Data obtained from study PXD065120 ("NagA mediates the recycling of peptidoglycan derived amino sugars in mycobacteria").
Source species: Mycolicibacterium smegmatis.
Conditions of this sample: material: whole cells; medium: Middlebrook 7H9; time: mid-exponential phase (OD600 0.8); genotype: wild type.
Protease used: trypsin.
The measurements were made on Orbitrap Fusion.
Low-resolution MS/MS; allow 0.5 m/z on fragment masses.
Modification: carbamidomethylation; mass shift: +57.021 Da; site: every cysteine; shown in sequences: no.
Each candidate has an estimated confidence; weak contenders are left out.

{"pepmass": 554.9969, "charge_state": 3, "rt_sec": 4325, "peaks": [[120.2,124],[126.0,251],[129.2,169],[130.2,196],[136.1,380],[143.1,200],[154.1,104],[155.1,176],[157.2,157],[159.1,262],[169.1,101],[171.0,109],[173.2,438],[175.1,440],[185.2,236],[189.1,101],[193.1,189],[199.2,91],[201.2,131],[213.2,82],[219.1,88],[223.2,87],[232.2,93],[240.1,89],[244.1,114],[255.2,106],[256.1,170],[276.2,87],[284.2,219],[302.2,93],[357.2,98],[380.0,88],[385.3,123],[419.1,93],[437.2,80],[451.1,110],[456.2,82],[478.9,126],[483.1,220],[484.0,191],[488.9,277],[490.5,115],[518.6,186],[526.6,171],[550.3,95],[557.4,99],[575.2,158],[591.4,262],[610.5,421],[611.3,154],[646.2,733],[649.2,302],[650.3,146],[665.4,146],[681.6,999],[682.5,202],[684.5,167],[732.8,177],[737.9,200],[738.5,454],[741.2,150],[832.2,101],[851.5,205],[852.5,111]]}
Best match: STIAAALALALAAHGRR
Match probability: 0.99
Also possible: none close
Chemical formula: C72H127N25O20; Calculated monoisotopic mass: 1661.9689 Da; Matched intensity: 35%; Backbone bonds with an ion: 8 of 16; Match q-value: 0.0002; Protein match: Anion-transporting ATPase (MSMEI_6033, I7FME3); Location: 34-50; Observed mass: 1661.969 Da
Explained peaks: y14²⁺ 681.6, y13²⁺ 646.2, y1 175.1, y12²⁺ 610.5, y6-H2O 649.2, y9²⁺ 483.1, b3-H2O 284.2, y8 851.5, y15²⁺ 737.9, y10²⁺ 518.6, y6-H2O M+1 650.3, y8 M+1 852.5, b2 189.1, b3 302.2